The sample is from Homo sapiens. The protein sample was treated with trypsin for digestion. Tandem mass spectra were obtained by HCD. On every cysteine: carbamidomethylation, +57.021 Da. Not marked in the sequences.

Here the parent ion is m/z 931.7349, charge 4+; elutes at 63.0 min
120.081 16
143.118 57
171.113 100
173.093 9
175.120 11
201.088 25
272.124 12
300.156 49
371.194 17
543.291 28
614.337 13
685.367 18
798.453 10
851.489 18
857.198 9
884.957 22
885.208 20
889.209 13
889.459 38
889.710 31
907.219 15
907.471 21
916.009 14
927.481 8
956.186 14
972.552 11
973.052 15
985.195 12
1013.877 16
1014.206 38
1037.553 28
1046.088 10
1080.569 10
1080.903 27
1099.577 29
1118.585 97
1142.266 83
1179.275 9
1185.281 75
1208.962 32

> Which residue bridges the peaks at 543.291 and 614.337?
The difference is 71.046, which corresponds to alanine (A), residue mass 71.037.

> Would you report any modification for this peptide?
No.

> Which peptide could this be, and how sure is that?
VAEAGGEASSPRDTSAFFLETKERLYLLAAPAAER
ID confidence: 99%

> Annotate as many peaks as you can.
immonium F 120.08 | a2 143.12 | b2 171.11 | AE-CO internal 173.09 | y1 175.12 | AE internal 201.09 | AEA internal 272.12 | b3 300.16 | b4 371.19 | y5 543.29 | y6 614.34 | y7 685.37 | y8 798.45 | y15++ 851.49 | y33++++ 889.21 | y33++++ iso1 889.46 | y33++++ iso2 889.71 | y16++ 916.01 | prec-NH3++++ 927.48 | y17++ 972.55 | y17++ iso1 973.05 | y27+++ 1013.88 | y27+++ iso1 1014.21 | y28+++ 1037.55 | y18++ 1046.09 | y29+++ 1080.57 | y29+++ iso1 1080.90 | y30+++ 1099.58 | y31+++ 1118.59 | y32+++ 1142.27 | y33+++ 1185.28 | y34+++ 1208.96